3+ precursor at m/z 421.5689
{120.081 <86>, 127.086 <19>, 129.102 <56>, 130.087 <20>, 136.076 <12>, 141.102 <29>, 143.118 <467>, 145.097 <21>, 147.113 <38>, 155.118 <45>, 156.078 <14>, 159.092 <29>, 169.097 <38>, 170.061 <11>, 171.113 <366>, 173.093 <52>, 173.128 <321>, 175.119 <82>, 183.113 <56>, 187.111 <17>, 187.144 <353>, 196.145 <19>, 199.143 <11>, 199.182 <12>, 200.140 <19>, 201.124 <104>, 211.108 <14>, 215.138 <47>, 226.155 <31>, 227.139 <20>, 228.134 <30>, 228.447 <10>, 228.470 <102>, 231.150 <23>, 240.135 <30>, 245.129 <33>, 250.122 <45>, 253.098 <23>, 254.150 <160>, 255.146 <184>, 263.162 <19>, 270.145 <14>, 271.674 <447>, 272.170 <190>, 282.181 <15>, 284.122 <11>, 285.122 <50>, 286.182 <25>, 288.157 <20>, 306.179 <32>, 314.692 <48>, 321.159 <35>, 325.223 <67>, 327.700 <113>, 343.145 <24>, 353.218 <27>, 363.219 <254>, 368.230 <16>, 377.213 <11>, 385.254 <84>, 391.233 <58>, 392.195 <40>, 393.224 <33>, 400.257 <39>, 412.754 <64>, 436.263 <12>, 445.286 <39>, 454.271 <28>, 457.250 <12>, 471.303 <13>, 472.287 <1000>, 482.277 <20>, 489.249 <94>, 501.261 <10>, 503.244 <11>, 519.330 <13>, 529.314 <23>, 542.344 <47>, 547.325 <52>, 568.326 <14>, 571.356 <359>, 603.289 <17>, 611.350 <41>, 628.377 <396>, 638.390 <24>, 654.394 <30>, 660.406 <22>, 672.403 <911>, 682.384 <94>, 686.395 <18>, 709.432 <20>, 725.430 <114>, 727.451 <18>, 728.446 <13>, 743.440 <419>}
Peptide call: KATVFLNPAACK
Est. probability: 0.90
Modified residues: none | Precursor error: -0.3 ppm | Share of listed intensity explained: 8% | Protein match: Acylglycerol kinase, mitochondrial (AGK, Q53H12) | Position in protein: 62-73 | Taxon: Homo sapiens
Ion assignments: {"imm(F)": 120.081, "y(1)-18": 129.102, "y(1)-17": 130.087, "y(1)": 147.113, "b(2)-17": 183.113, "b(2)": 200.140, "y(5)^2": 245.129, "y(2)": 250.122, "y(3)": 321.159, "y(4)": 392.195, "b(4)": 400.257, "b(8)^2": 436.263, "y(5)": 489.249, "a(5)": 519.330, "b(5)-18": 529.314, "b(5)": 547.325, "y(6)": 603.289, "b(6)": 660.406}
Likely also present: VATVSLPR (2+), giving b(2) 171.113, y(1) 175.119, y(2) 272.170, y(3) 385.254, y(4) 472.287, y(5) 571.356, y(6) 672.403, y(7) 743.440

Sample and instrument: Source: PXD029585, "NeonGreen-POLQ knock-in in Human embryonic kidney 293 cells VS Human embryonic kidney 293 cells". The sample derives from Homo sapiens. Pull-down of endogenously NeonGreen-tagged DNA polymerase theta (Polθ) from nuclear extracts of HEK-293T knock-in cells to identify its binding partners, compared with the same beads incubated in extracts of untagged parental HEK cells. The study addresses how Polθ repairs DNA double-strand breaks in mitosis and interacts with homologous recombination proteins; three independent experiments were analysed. Recorded for this sample: strain: HEK-293T; material: nuclear extract; extract: mNeonGreen-Trap immunoprecipitation. Proteolysis: trypsin. Note that the data were acquired on Orbitrap Exploris 480 with HCD fragmentation.